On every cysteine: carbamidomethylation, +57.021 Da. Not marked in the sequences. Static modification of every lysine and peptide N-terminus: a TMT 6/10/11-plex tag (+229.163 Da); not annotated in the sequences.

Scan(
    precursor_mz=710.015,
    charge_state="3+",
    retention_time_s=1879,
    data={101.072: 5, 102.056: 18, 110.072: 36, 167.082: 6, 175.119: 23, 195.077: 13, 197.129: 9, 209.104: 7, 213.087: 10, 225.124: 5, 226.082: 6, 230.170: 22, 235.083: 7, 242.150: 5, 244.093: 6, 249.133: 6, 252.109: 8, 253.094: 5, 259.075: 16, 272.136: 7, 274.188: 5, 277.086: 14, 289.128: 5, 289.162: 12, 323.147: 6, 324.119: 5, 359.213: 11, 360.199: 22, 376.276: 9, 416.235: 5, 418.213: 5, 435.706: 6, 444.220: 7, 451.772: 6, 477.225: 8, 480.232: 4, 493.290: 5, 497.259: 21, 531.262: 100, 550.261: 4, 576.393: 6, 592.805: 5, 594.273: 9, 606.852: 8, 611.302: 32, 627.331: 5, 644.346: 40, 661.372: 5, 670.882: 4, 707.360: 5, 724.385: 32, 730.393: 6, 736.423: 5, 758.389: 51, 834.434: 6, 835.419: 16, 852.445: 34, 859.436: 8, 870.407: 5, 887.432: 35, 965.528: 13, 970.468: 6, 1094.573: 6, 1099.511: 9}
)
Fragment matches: y1 = 175.119; y2 = 289.162; y3 = 360.199; y4 = 497.259; y4++ = 249.133; y5 = 611.302; y6 = 724.385; y7 = 852.445; y8 = 965.528; y9 = 1094.573; b1 = 359.213; b2 = 416.235; b3 = 531.262; b4 = 644.346; b5 = 758.389; b6 = 887.432; y2-NH3 = 272.136; y4-NH3 = 480.232; y5-NH3 = 594.273; y6-NH3 = 707.360; y7-NH3 = 835.419; y7-NH3++ = 418.213; b6-NH3 = 870.407; b7-CH4SO = 970.468; b8-CH4SO = 1099.511; a5 = 730.393; a6 = 859.436; HA internal = 209.104; NE-H2O internal = 226.082; IQ internal = 242.150; NE internal = 244.093; NH internal = 252.109; EM[Oxidation]-H2O internal = 259.075; EM[Oxidation] internal = 277.086; NHA internal = 323.147; imm Q = 101.072; imm E = 102.056; imm H = 110.072; cleaved tag = 230.170
Putative peptide: EGDLNEM[Oxidation]EIQLNHANR (high, 99%)
Monoisotopic mass: 2127.0218 Da
Explained intensity: 81%
Backbone bonds with an ion: 15 of 15
Measured neutral mass: 2127.023 Da
Stretches of unproven order: none

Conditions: Organism: Mus musculus. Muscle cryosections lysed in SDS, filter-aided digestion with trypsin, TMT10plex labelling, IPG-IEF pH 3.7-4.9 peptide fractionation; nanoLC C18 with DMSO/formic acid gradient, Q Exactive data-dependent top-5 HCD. Experimental condition: strain: C57BL/6 background; material: tibialis anterior muscle; health: mixed: healthy and Duchenne muscular dystrophy models; time: 16 weeks of age; multiplexed genotypes: wild type, mdx, mdx52 (3 mice each); fraction: IEF fraction 43. Digestion enzyme: trypsin. Fragmentation: HCD; instrument: Q Exactive.